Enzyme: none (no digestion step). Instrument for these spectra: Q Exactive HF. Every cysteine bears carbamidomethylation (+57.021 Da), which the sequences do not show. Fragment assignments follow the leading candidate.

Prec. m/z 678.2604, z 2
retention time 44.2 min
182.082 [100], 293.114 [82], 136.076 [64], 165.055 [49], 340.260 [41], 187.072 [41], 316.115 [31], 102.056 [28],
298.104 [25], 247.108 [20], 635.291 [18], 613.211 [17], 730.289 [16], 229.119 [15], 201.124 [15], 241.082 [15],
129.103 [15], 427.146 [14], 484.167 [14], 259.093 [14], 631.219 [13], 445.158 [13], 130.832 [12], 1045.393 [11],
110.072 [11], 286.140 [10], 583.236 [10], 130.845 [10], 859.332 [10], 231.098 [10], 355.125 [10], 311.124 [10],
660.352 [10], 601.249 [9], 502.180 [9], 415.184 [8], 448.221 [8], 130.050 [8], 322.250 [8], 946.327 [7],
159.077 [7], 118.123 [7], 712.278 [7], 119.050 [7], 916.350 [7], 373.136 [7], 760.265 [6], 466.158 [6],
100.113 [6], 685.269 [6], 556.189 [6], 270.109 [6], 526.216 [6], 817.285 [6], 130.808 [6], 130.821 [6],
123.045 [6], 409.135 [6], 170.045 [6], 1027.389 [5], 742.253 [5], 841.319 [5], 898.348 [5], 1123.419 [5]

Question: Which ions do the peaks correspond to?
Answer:
- imm(E), 102.06
- imm(Y), 136.08
- EG-CO internal, 159.08
- y1+, 182.08
- EG internal, 187.07
- a2+, 201.12
- b2+, 229.12
- EE-CO internal, 231.10
- EE-H2O internal, 241.08
- EE internal, 259.09
- b3+, 286.14
- y2-H2O+, 293.11
- EGE-H2O internal, 298.10
- y2+, 311.12
- EGE internal, 316.12
- EGEG internal, 373.14
- b4+, 415.18
- EGEE internal, 445.16
- b6-H2O+, 583.24
- b6+, 601.25
- b7-H2O+, 712.28
- b7+, 730.29
- b8-H2O+, 841.32
- b8+, 859.33
- b9-H2O+, 898.35
- b9+, 916.35
- b10-H2O+, 1027.39
- b10+, 1045.39

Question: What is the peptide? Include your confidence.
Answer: VEGEGEEEGEEY
ID confidence: almost certain

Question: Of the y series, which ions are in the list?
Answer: y1 and y2.

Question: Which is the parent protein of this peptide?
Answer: Tubulin alpha-1A chain (TUBA1A, Q71U36), residues 440 to 451 (not unique: other genes encoding it, 1).

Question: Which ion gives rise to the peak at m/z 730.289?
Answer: That's b7+ at m/z 730.289, in other words the first 7 residues (VEGEGEE), charge 1+.

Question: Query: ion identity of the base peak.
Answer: At m/z 182.082 the ion is y1+, which denotes the last residue (Y), charge 1+.